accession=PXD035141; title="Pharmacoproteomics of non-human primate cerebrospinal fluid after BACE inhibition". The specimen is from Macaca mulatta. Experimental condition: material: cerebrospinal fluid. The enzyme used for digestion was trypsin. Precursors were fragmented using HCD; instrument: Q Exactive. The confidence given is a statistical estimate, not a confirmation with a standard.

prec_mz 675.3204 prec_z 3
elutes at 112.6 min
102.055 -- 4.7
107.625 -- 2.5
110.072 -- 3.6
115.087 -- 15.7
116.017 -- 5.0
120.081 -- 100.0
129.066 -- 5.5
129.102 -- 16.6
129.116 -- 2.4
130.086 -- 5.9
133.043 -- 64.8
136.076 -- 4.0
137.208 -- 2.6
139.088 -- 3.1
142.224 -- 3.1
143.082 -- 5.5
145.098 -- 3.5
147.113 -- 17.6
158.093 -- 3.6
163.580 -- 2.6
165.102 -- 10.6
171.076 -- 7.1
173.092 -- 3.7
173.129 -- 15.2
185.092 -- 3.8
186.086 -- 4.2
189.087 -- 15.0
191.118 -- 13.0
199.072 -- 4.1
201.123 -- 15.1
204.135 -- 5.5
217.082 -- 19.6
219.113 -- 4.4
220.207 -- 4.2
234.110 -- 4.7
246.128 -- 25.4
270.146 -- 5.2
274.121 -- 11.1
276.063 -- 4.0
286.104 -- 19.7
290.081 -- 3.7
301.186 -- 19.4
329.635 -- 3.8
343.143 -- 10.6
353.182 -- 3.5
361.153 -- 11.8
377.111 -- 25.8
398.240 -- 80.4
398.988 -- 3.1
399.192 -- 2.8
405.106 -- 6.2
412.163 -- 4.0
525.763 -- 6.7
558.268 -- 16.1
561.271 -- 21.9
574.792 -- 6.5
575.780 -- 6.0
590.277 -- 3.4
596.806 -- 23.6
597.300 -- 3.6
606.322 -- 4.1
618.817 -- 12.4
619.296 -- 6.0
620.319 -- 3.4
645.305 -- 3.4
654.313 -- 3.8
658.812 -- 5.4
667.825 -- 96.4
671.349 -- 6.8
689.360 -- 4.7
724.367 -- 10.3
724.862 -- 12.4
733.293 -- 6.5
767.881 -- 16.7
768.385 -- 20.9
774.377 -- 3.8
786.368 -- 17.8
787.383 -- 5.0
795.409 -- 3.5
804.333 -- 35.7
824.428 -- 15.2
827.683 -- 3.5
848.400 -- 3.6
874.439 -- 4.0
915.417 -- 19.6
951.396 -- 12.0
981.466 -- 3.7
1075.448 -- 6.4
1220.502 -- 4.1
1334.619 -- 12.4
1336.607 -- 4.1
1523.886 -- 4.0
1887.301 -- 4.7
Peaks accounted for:
  147.113 y1 +K
  561.271 y5
  689.360 y6 +K
  874.439 y8 +NA
  575.780 y10++ +FE
  619.296 y11++ +S
  667.825 y12++ +P
  724.367 y13++ +L
  767.881 y14++ +S
  824.428 y15++ +L
  217.082 b2 +TD
  377.111 b3 +C(cam)
  129.102 y1-H2O
  130.086 y1-NH3
  671.349 y6-H2O
  658.812 y12-H2O++
  199.072 b2-H2O
  189.087 a2
  343.143 internal C(cam)LS-H2O
  361.153 internal C(cam)LS
  102.055 imm(E)
  120.081 imm(F)
  133.043 imm(C(cam))
  724.862 y13++ isotope
  768.385 y14++ isotope
Assignment: TDC(cam)LSLPSFENAKPMGEK - almost certain, 99%
Modifications: carbamidomethylation on C3
Error: +0.2 ppm
Share of listed intensity explained: 47%
Bonds covered: 11 of 17
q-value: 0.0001
Probable second peptide in the scan: C(cam)PPGYTGAFC(cam)EDLC(cam)PPGK (3+), giving y2 204.135, y3 301.186, y4 398.240, b4 412.163, y5 558.268, b7 733.293, b8 804.333, y8 915.417, b9 951.396, y9 1075.448